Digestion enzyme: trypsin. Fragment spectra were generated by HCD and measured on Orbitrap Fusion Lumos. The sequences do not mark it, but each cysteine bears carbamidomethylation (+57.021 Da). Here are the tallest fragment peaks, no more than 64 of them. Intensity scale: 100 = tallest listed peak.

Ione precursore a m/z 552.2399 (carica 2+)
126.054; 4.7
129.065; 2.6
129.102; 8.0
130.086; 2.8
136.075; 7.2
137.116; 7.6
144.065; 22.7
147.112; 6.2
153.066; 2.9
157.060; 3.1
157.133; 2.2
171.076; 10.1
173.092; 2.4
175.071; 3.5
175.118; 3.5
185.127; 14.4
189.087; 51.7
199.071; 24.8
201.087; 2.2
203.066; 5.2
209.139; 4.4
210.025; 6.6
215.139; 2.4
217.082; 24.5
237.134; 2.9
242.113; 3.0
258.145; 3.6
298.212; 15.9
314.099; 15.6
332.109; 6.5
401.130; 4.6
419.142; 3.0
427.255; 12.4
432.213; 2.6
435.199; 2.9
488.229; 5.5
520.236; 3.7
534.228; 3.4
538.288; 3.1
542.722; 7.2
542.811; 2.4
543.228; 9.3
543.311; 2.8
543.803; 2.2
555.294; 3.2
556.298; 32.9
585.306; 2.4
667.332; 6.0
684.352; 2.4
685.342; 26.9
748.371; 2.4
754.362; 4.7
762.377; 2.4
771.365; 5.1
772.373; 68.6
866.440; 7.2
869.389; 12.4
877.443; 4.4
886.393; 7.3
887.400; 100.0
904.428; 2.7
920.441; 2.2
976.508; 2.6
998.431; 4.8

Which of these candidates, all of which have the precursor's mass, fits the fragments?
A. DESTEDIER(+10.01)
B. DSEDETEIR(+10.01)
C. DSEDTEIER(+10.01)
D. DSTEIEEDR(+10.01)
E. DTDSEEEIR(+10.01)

E, which is DTDSEEEIR(+10.01). In terms of matched b and y ions, the counts are 4 for A, 6 for B, 6 for C, 2 for D and 10 for E.

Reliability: 99%
Fragment annotation: int. DS-CO 175.071, y1 185.127, a2 189.087, b2-H2O 199.071, int. DS 203.066, b2 217.082, y2 298.212, b3-H2O 314.099, b3 332.109, b4-H2O 401.130, b4 419.142, y3 427.255, y7-H2O++ 435.199, y4-H2O 538.288, y4 556.298, y5-H2O 667.332, y5 685.342, y6-H2O 754.362, y6 772.373, y7-H2O 869.389, y7 887.400